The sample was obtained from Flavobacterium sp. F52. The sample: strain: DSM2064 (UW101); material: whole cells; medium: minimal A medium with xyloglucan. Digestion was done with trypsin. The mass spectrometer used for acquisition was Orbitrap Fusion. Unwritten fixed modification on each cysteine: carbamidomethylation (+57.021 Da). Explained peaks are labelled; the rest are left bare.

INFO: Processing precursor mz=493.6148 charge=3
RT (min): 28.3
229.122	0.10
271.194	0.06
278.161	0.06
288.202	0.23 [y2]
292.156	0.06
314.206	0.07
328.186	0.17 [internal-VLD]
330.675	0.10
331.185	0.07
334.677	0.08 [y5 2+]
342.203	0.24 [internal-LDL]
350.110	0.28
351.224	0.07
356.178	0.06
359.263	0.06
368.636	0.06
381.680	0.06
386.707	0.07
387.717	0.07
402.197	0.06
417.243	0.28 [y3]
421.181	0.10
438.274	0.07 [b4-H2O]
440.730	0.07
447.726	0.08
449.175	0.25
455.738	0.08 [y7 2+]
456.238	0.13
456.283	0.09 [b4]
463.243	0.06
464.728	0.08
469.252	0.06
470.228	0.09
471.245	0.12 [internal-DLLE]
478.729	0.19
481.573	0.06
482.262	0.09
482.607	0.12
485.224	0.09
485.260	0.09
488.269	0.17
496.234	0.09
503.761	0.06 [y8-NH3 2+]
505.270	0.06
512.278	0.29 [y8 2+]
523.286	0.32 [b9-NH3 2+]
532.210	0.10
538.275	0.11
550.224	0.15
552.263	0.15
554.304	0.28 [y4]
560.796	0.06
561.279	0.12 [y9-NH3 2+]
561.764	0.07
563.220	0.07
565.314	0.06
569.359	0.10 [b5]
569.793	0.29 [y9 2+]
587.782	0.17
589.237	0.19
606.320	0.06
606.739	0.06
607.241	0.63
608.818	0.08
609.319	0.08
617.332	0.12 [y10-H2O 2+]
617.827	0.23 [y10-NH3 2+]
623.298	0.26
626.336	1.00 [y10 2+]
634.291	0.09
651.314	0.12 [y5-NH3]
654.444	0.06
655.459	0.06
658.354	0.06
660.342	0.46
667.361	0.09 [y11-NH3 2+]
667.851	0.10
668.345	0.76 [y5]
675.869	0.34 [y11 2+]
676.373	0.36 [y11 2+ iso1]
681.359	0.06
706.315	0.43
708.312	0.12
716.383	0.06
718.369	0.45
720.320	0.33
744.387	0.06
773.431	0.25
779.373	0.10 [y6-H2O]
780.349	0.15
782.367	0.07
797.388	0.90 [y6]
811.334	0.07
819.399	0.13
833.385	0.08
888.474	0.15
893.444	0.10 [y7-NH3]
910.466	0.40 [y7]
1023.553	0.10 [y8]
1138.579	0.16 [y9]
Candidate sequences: {"KVLDLLENHEIR": "99%"}
Monoisotopic mass: 1477.8253 Da; Mass error: -1.8 ppm; Explained intensity: 47%; Bond coverage: 10 of 11; Source protein: Threonine--tRNA ligase (thrS, A0ABY0M127); Location: 562-573; Neutral mass: 1477.823 Da; Residues whose order the peaks leave open: I11-R12